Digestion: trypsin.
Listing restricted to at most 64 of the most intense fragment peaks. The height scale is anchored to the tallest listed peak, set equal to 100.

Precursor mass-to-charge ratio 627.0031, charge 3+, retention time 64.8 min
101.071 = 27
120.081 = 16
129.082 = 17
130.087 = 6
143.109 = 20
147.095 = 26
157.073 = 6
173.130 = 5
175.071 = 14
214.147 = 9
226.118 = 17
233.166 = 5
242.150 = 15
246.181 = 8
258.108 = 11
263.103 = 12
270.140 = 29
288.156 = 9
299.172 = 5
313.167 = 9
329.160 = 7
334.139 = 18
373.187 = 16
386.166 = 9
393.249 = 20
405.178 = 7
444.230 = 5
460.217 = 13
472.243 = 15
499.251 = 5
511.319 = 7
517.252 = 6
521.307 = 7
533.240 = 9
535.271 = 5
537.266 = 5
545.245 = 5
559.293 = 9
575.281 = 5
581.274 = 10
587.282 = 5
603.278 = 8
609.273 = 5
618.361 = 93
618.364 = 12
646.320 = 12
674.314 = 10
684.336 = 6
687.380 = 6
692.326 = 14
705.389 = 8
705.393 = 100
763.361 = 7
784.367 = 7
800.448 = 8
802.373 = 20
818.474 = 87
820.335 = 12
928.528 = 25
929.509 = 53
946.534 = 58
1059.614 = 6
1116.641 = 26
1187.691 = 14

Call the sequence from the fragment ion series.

Precursor (3+) at m/z 627.0031: neutral mass 1877.987 Da.

y ladder as read from the C-terminus, with water plus a proton (19.018) as the base:
y2 246.181: +227.163 = a gap that could be K + V
y3 393.249: +147.068 = F
y4 521.307: +128.058 = Q
y5 618.361: +97.054 = P
y6 705.393: +87.032 = S
y7 818.474: +113.081 = L/I
y8 946.534: +128.060 = Q
y9 1059.614: +113.080 = L/I
y10 1116.641: +57.027 = G
Last y -> MH+ (whole peptide): 762.35 = a gap, left open

Stepping through the b ions from the N-terminus, beginning from a proton (1.007):
b2 175.071: +174.064 = a gap that could be A + C, or S + S
b3 288.156: +113.085 = L/I
b? 692.326: +404.170 = a gap, left open
b? 763.361: +71.035 = A

These steps get as far as (174.064 Da)L(404.170 Da)AGLQLSPQF(227.163 Da), leaving the gaps open. Each L may be isoleucine.

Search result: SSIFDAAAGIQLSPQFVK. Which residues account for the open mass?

Gap 174.064 -> SS (174.064)
Gap 404.170 -> FDAA (404.170)
Gap 227.163 -> VK (227.163)
Calculated mass 1877.989 Da; observed 1877.987 Da.

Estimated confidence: 0.99
Fragment assignments:
| m/z | ion |
|---|---|
| 101.07 | imm. Q |
| 120.08 | imm. F |
| 130.09 | y1-NH3 |
| 175.07 | b2 |
| 226.12 | internal PQ |
| 242.15 | internal IQ |
| 246.18 | y2 |
| 258.11 | internal DAA |
| 263.10 | internal FD |
| 288.16 | b3 |
| 299.17 | internal GIQ |
| 334.14 | internal FDA |
| 373.19 | internal PQF |
| 393.25 | y3 |
| 405.18 | internal FDAA |
| 460.22 | internal SPQF |
| 521.31 | y4 |
| 603.28 | b6-H2O |
| 618.36 | y5 |
| 674.31 | b7-H2O |
| 687.38 | y6-H2O |
| 692.33 | b7 |
| 705.39 | y6 |
| 763.36 | b8 |
| 802.37 | b9-H2O |
| 818.47 | y7 |
| 928.53 | y8-H2O |
| 929.51 | y8-NH3 |
| 946.53 | y8 |
| 1059.61 | y9 |
| 1116.64 | y10 |